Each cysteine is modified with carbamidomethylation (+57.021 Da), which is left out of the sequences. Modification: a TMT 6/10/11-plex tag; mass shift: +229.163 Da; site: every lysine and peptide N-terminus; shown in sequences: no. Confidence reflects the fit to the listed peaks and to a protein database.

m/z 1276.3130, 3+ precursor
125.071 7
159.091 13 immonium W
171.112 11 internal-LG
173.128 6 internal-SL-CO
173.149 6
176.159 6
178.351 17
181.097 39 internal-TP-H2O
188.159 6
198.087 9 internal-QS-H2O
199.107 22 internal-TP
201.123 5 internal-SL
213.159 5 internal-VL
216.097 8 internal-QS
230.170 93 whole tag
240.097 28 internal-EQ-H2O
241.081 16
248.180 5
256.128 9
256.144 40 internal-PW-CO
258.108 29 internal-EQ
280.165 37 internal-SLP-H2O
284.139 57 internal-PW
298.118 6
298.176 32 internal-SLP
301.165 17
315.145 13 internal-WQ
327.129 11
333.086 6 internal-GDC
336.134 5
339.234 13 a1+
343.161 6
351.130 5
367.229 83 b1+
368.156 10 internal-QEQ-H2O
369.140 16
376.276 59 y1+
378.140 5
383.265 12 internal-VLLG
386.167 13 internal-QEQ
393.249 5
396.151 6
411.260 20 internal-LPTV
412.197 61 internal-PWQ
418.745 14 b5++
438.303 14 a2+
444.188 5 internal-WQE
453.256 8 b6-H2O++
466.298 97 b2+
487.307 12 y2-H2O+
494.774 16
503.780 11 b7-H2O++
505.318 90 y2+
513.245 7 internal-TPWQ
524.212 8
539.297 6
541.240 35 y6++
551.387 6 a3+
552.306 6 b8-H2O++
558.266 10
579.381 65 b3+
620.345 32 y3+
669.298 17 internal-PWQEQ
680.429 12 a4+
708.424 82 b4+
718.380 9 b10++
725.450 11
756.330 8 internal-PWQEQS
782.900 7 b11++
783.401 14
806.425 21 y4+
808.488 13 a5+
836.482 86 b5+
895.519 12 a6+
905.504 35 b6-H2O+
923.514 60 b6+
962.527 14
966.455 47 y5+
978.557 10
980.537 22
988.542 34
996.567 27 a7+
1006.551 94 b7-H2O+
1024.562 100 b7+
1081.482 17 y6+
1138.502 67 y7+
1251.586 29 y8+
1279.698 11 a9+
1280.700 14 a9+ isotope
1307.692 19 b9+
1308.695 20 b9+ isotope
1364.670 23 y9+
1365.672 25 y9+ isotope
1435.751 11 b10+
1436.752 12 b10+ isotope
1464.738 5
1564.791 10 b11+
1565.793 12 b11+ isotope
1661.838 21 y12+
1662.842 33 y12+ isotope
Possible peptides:
#1 HVLEQSTPWQEQSSVSLPTVLLGDCWDEK: 99%
PTMs: only the fixed ones | Elemental formula: C164[13C]8H266N40[15N]2O54S | Theoretical neutral mass: 3825.9289 Da | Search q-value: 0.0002 | Taxon: Mus musculus | Neutral mass: 3825.917 Da

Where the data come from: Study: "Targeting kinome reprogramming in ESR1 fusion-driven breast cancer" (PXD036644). Species listed for the study: Homo sapiens and Mus musculus. Sample details: material: patient-derived xenograft tumor; clinical group: ER-positive breast cancer; fraction: 05. The protease used was trypsin. Data were collected with HCD fragmentation on LTQ Orbitrap.